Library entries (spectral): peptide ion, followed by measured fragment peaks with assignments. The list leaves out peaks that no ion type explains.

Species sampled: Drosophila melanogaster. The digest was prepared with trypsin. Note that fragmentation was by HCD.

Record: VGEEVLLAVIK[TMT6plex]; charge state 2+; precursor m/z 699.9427
• 157.097 — 28 (b(2))
• 230.170 — 100 (whole tag)
• 286.140 — 14 (b(3))
• 298.212 — 15 (int LLA)
• 316.114 — 31 (int GEE)
• 376.276 — 41 (y(1))
• 387.187 — 13 (a(4))
• 415.184 — 13 (b(4))
• 489.361 — 47 (y(2))
• 588.429 — 20 (y(3))
• 659.466 — 23 (y(4))
Match confidence: 0.99

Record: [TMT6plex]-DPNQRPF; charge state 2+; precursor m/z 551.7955
• 112.087 — 11 (immonium R-NH3)
• 212.103 — 6 (int PN)
• 230.170 — 18 (whole tag)
• 263.139 — 26 (y(2))
• 340.162 — 7 (int PNQ)
• 345.198 — 63 (b(1))
• 402.214 — 5 (y(3)-NH3)
• 420.731 — 12 (b(5)^2)
• 442.251 — 6 (b(2))
• 496.264 — 16 (int PNQR)
• 528.299 — 5 (a(3))
• 556.294 — 16 (b(3))
• 656.358 — 6 (a(4))
• 684.353 — 10 (b(4))
• 741.369 — 4 (y(6)-NH3)
• 758.396 — 100 (y(6))
• 823.428 — 5 (b(5)-NH3)
Match confidence: 0.95